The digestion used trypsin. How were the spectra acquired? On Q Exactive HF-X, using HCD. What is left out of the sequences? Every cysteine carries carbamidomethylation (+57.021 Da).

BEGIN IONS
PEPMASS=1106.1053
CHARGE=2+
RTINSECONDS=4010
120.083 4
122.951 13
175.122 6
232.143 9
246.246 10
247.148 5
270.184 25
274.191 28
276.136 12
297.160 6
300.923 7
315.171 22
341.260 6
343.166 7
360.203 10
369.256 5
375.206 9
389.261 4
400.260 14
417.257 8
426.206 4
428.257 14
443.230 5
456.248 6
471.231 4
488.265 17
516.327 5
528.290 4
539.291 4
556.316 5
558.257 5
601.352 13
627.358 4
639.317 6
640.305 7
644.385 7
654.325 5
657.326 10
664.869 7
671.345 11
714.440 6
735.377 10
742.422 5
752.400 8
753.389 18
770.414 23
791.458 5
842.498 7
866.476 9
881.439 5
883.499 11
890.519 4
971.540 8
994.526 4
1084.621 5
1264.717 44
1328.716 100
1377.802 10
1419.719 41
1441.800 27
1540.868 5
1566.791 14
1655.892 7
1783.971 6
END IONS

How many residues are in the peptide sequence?
19 residues long.

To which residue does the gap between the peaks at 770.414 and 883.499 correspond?
Gap of 113.085 observed, consistent with residue mass 113.084 for leucine or isoleucine (L/I).

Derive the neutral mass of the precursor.
By the relation M = (m/z − 1.00728) × 2, M is 2210.196 Da.

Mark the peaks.
175.122: y1
232.143: y2
360.203: y3
488.265: y4
601.352: y5
714.440: y6
842.498: y7
971.540: y8
1084.621: y9
1328.716: y11
664.869: y11++
1441.800: y12
1540.868: y13
1655.892: y14
1783.971: y15
315.171: b3
428.257: b4
556.316: b5
671.345: b6
770.414: b7
883.499: b8
471.231: y4-NH3
1264.717: y11-CH4SO
1377.802: y12-CH4SO
297.160: b3-H2O
539.291: b5-NH3
654.325: b6-NH3
752.400: b7-H2O
753.389: b7-NH3
866.476: b8-NH3
400.260: a4
742.422: a7
343.166: internal QDV
443.230: internal SNIQ
456.248: internal IQDV

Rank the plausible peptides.
ISNIQDVLPM[Oxidation]LEQIIQQGR (prob. 0.98)

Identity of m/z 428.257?
Peak at m/z 428.257, assigned b4: the first 4 residues (ISNI), charge 1+.

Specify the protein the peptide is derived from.
Chaperonin GroEL (groL, A0AAW9JW03, Carnobacterium maltaromaticum), residues 225 to 243 (other genes whose proteins hold it: 1).

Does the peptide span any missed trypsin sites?
None.